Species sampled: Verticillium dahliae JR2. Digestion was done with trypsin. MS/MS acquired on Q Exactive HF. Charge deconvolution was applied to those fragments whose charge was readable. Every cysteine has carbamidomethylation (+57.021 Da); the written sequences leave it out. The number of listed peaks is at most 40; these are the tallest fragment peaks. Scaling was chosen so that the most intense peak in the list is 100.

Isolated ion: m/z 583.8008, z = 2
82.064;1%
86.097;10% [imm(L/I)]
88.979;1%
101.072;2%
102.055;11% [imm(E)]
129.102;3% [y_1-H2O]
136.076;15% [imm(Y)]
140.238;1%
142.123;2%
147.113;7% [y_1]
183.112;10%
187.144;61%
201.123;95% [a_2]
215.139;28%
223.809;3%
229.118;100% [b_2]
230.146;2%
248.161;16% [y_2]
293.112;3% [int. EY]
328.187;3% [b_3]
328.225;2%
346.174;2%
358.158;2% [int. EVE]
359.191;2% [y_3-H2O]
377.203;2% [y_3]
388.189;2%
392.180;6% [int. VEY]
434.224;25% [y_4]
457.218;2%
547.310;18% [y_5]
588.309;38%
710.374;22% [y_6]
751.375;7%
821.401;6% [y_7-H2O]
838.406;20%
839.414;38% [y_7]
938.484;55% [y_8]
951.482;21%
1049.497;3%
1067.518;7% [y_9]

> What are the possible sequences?
VEVEYLGETK, 0.99

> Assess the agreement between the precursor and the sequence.
The theoretical value, m/z 583.8006, yields a relative error of +0.3 ppm.

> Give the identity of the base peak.
The peak at m/z 229.118 is b_2: the first 2 residues (VE), charge 1+.

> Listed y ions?
y1, y2, y3, y4, y5, y6, y7, y8 and y9.